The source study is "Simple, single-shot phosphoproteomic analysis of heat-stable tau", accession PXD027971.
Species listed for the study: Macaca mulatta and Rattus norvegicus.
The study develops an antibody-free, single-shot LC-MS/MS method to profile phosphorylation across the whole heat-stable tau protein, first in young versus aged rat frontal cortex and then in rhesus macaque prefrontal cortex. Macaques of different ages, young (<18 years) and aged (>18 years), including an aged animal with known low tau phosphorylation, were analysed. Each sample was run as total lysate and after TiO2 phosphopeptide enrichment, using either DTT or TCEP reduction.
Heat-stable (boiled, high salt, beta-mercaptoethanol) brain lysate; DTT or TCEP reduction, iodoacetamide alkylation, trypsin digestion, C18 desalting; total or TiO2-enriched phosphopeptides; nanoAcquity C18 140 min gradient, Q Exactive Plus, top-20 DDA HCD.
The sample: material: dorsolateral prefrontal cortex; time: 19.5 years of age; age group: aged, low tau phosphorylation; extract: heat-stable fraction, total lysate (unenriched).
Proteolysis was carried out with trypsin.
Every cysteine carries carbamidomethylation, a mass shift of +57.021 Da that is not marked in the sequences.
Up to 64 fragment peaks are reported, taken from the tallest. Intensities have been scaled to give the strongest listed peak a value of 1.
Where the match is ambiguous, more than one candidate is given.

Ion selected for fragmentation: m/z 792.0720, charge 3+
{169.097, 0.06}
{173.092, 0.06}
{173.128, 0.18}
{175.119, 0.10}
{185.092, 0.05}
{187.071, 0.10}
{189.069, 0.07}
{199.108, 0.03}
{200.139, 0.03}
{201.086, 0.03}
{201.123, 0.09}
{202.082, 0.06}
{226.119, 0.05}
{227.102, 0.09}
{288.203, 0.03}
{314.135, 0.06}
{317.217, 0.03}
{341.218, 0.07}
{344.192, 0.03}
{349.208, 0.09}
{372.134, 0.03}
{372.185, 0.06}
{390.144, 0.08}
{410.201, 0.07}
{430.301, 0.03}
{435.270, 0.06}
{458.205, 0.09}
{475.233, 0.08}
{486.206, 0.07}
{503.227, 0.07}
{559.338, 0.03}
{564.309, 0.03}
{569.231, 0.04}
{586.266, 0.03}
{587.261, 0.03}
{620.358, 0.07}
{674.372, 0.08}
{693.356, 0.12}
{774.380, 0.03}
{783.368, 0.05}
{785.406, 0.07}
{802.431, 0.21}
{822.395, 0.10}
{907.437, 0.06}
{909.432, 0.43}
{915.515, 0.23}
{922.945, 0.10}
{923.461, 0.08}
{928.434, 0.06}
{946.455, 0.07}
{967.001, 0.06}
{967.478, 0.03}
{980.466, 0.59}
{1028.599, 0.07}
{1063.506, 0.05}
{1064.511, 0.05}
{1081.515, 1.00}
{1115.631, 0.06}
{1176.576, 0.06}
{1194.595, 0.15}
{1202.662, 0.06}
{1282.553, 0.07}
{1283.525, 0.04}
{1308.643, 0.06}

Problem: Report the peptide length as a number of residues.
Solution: 22 amino acid residues.

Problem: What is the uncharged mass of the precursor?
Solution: 2373.194 Da, calculated as (m/z − 1.00728) × 3.

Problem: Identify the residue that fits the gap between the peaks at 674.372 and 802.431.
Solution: A residue mass of 128.059, that of glutamine (Q), matches the observed gap of 128.059.

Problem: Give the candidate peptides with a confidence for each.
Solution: ADEGKKETSPESSLIQDEIAVK - confident

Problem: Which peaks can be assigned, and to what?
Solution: 317.217 = y3 +AVK, 430.301 = y4 +I, 674.372 = y6 +DE, 802.431 = y7 +Q, 915.515 = y8 +I, 1028.599 = y9 +L, 1115.631 = y10 +S, 1202.662 = y11 +S, 187.071 = b2 +AD, 946.455 = b9, 785.406 = y7-NH3, 928.434 = b9-H2O
Apparently also in the isolation window: MGSNLTASEEEFLR [z=2] - 175.119 = y1, 189.069 = b2, 288.203 = y2, 390.144 = b4, 435.270 = y3, 503.227 = b5, 693.356 = y5, 822.395 = y6, 909.432 = y7, 980.466 = y8, 1081.515 = y9, 1194.595 = y10, 1308.643 = y11